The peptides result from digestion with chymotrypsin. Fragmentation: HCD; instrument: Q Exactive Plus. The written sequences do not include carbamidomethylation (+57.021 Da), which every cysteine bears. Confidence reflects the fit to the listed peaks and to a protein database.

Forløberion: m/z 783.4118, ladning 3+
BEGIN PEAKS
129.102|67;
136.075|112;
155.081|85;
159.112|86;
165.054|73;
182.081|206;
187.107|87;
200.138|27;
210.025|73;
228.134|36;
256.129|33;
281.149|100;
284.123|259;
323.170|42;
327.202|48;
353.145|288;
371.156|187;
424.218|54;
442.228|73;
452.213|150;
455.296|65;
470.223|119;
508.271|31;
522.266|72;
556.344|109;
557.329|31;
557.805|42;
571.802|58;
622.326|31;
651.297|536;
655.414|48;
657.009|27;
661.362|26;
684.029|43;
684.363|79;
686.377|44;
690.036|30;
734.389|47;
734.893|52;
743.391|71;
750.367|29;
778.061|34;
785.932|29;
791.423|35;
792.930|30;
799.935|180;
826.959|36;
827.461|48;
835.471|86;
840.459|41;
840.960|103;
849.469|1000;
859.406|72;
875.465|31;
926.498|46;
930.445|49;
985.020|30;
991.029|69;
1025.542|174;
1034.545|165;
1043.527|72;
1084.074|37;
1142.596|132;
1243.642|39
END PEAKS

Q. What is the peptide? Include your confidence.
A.
#1 ICRGKEDALVTKNLVPGESVY: confident, 99%

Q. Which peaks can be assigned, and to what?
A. {"imm. Y": 136.08, "internal PG": 155.08, "internal SV-CO": 159.11, "y1": 182.08, "internal SV": 187.11, "internal NL-CO": 200.14, "internal NL": 228.13, "y2": 281.15, "internal PGE": 284.12, "internal NLV": 327.20, "internal PGES": 371.16, "internal KNLV": 455.30, "internal PGESV": 470.22, "b9^2": 522.27, "b10^2": 571.80, "b11^2": 622.33, "y6": 651.30, "b12^2": 686.38, "b13-H2O^2": 734.39, "b13-H2O^2+i": 734.89, "b13^2": 743.39, "y7": 750.37, "b14-NH3^2": 791.42, "b14^2": 799.94, "b15-H2O^2": 840.46, "b15-NH3^2": 840.96, "b15^2": 849.47, "b7": 859.41, "b17^2": 926.50, "b8": 930.45, "b18^2": 991.03, "b19-H2O^2": 1025.54, "b19^2": 1034.55, "b9": 1043.53, "b20^2": 1084.07, "b10": 1142.60, "b11": 1243.64}

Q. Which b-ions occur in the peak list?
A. b7, b8, b9, b10, b11, b12, b13, b14, b15, b17, b18, b19 and b20.